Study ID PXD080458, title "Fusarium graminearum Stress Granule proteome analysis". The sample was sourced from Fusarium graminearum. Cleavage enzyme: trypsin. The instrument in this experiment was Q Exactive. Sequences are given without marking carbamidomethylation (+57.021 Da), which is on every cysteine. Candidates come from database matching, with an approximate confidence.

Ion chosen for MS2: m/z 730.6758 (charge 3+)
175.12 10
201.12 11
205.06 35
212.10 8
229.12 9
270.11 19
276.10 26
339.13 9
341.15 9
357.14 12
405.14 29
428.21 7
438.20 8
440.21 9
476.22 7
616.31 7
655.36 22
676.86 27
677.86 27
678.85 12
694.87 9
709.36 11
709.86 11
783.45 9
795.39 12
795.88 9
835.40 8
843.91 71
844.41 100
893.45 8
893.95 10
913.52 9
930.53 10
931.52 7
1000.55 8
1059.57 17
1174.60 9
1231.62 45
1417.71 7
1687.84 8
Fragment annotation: 175.12 is y1 +R; 655.36 is y5; 783.45 is y6 +K; 930.53 is y7 +F; 1059.57 is y8 +E; 1174.60 is y9 +D; 1231.62 is y10 +G; 616.31 is y10^2; 1417.71 is y12 +SV; 709.36 is y12^2; 795.39 is y14^2 +GD; 843.91 is y15^2 +P; 893.45 is y16^2 +V; 205.06 is b2 +M(ox)G; 276.10 is b3 +A; 405.14 is b4 +E; 835.40 is y15-17^2; 212.10 is b3-64; 341.15 is b4-64; 440.21 is b5-64; 201.12 is EV-28 internal; 229.12 is EV internal; 270.11 is PGD internal; 357.14 is PGDS internal; 709.86 is y12^2 M+1; 844.41 is y15^2 M+1; 893.95 is y16^2 M+1
Match: M(ox)GAEVPGDSVGDEFKGYIFR, 99%
Mods: oxidation on M1 | Calculated monoisotopic mass: 2189.0099 Da | Error: -2.0 ppm | Explained intensity: 78% | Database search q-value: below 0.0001 | Source protein: 40S ribosomal protein S6 (FUG_LOCUS541992, A0A4U9F5B6) | Precursor neutral mass: 2189.006 Da